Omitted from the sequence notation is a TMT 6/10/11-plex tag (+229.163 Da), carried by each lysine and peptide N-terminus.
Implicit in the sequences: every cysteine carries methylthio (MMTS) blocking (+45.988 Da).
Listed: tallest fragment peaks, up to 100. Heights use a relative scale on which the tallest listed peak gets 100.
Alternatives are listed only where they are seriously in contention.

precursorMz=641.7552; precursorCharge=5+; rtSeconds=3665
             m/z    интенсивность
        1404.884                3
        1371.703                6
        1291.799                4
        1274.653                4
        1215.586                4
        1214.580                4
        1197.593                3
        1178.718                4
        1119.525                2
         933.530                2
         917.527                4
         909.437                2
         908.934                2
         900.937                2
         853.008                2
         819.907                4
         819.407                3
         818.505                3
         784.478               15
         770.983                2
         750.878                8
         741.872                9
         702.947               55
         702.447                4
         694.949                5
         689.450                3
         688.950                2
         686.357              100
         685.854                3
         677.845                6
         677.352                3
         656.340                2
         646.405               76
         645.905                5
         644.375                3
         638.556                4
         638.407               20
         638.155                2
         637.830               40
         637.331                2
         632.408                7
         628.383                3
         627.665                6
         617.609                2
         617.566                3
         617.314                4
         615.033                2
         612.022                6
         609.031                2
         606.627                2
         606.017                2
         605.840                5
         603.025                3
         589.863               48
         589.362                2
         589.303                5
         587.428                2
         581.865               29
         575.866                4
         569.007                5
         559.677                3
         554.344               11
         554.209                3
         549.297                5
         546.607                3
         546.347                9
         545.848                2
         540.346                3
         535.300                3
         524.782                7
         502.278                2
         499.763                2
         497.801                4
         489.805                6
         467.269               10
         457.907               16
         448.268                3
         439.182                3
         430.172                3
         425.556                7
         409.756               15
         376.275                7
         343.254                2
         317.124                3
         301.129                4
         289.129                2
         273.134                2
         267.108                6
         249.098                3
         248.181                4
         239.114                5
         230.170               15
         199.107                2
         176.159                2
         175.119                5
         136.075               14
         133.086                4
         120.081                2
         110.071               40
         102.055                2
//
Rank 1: none found
Observed mass: 3203.740 Da

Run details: Source species: Mus musculus. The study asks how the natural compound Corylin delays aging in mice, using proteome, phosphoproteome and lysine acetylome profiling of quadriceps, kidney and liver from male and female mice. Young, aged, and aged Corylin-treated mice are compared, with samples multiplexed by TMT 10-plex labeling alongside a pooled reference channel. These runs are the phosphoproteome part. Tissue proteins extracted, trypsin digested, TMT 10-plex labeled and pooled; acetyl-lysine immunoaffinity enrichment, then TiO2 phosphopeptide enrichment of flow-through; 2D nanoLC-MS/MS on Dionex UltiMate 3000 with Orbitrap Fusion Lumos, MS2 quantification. Conditions of this sample: strain: C57BL/6J; material: quadriceps muscle; extract: TiO2 phosphopeptide enrichment (acetyl-lysine flow-through); sex: female; mixed groups: young, aged, aged + Corylin, pooled reference. Enzyme used for proteolysis: trypsin. Spectrometer: Orbitrap Fusion Lumos.